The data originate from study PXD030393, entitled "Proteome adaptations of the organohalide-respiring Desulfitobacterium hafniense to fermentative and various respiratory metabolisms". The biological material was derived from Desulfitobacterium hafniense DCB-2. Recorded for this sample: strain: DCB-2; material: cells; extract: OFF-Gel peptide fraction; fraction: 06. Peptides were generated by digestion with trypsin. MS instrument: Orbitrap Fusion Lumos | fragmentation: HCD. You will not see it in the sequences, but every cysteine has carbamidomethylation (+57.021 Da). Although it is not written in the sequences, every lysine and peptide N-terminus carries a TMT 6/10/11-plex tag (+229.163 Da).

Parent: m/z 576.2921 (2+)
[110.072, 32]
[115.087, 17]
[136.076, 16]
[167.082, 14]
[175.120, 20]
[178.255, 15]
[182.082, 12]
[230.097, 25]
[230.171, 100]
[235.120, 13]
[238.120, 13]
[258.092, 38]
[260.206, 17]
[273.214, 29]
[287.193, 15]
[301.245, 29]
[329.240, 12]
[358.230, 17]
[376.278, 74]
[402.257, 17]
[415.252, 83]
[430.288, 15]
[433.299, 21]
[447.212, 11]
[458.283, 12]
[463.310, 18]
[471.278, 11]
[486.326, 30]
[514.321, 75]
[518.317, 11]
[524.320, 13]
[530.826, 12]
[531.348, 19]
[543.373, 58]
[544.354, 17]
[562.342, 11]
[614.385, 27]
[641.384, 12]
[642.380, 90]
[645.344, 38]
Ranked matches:
#1 GQVQPCAY	fairly confident, 95%
Mass error: +4.6 ppm | Share of listed intensity explained: 40% | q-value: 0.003 | Species: Desulfitobacterium hafniense | Observed mass: 1150.570 Da | Residues the ladder does not order: P5-A7
Explained peaks: y1 (182.082), b1 (287.193), b2 (415.252), b3 (514.321), b4 (642.380), a3 (486.326), a4 (614.385), imm. Y (136.076), intact tag (230.171)